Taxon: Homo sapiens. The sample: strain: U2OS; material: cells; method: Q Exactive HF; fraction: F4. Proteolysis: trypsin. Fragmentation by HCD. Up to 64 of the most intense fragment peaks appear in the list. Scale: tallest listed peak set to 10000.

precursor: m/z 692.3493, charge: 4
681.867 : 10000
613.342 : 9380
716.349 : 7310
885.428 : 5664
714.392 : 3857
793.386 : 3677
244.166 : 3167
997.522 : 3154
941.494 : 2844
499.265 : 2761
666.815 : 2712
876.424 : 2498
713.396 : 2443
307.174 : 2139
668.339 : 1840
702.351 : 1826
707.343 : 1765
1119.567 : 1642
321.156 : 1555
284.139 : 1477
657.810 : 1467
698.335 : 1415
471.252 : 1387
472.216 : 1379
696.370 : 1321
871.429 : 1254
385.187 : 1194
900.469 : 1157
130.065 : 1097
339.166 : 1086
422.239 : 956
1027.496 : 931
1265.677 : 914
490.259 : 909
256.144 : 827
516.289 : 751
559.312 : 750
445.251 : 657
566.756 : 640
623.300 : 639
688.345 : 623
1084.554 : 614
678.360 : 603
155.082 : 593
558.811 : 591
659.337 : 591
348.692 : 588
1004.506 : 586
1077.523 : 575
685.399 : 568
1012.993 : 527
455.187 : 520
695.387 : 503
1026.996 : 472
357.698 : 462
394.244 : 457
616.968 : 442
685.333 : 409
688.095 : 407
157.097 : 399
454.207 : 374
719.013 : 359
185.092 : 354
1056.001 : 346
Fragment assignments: y4 (445.251); y5 (516.289); y6 (613.342); y6(2+) (307.174); y7 (714.392); y7(2+) (357.698); y8 (900.469); y9 (997.522); y9(2+) (499.265); y10 (1084.554); y13(2+) (668.339); b9(2+) (566.756); b10(2+) (623.300); b11(2+) (666.815); b12(2+) (716.349); b14(2+) (793.386); b16(2+) (885.428); b18(2+) (1026.996); b19(2+) (1077.523); y7-18(2+) (348.692); y9-18(2+) (490.259); y13-18(2+) (659.337); b11-18(2+) (657.810); b12-18(2+) (707.343); b16-18(2+) (876.424); prec-17(4+) (688.095); internal PG (155.082); internal PS-28 (157.097); internal PS (185.092); internal PW-28 (256.144); internal PW (284.139); internal PGPS (339.166); internal PWT (385.187); internal SPWT (472.216); prec-17(4+)+i (688.345); b18(2+)+i (1027.496)
Proposed peptides:
  TRREEAEMELSVPGPSPWTPAAQAR, secure
Modified residues: none; Calculated monoisotopic mass: 2765.3555 Da; Protein match: Zinc finger protein 16 (ZNF16, P17020); Location: 6-30; Taxon: Homo sapiens; Observed mass: 2765.368 Da; Stretches of unproven order: T1-E9, P13-G14, A22-R25